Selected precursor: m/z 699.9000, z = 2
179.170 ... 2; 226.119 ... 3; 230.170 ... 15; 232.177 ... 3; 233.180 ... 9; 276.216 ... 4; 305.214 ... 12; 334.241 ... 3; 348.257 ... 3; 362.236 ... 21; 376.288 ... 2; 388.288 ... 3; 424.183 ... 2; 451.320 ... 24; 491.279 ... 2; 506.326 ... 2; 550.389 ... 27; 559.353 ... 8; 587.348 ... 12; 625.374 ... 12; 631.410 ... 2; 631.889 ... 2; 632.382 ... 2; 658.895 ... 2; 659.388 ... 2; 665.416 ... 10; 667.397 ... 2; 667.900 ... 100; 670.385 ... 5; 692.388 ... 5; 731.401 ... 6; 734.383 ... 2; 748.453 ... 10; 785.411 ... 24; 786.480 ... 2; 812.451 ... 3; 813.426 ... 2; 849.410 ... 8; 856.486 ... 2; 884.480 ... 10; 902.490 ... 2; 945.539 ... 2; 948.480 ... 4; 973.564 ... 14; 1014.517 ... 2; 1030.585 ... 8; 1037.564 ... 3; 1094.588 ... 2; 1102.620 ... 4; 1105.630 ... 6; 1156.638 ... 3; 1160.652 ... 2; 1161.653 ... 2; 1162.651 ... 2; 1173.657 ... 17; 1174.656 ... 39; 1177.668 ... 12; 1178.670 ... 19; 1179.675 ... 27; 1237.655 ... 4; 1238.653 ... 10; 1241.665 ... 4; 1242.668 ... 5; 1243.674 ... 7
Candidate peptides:
#1 (tmtpro)-GPQM(ox)DVK(tmtpro) (confidence 99%)
PTMs: a TMTpro tag on the N-terminus, oxidation on M4 and a TMTpro tag on K7; Theoretical neutral mass: 1397.7834 Da; Precursor error: +1.5 ppm; Intensity explained: 53%; Bonds covered: 5 of 6; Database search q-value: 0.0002; Protein match: Protein AHNAK2 (AHNAK2, Q8IVF2); Protein positions: 1758-1764; Measured neutral mass: 1397.785 Da; Stretches of unproven order: P2-Q3
Ion assignments: 451.320 -> y1, 550.389 -> y2, 665.416 -> y3, 812.451 -> y4, 1037.564 -> y6, 362.236 -> b1, 587.348 -> b3, 734.383 -> b4, 849.410 -> b5, 948.480 -> b6, 748.453 -> y4-CH4SO, 973.564 -> y6-CH4SO, 670.385 -> b4-CH4SO, 785.411 -> b5-CH4SO, 884.480 -> b6-CH4SO, 334.241 -> a1, 559.353 -> a3, 667.900 -> prec-CH4SO^2, 305.214 -> cleaved tag

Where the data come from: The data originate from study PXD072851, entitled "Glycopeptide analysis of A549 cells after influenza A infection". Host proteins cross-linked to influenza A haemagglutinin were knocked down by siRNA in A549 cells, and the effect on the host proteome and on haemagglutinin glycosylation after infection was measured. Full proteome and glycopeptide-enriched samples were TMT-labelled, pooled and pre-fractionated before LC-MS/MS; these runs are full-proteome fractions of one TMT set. Experimental condition: organism: Homo sapiens; influenza A virus; strain: A549; material: cells; fraction: F14. Proteins were subjected to digestion with trypsin. MS/MS fragmentation: HCD.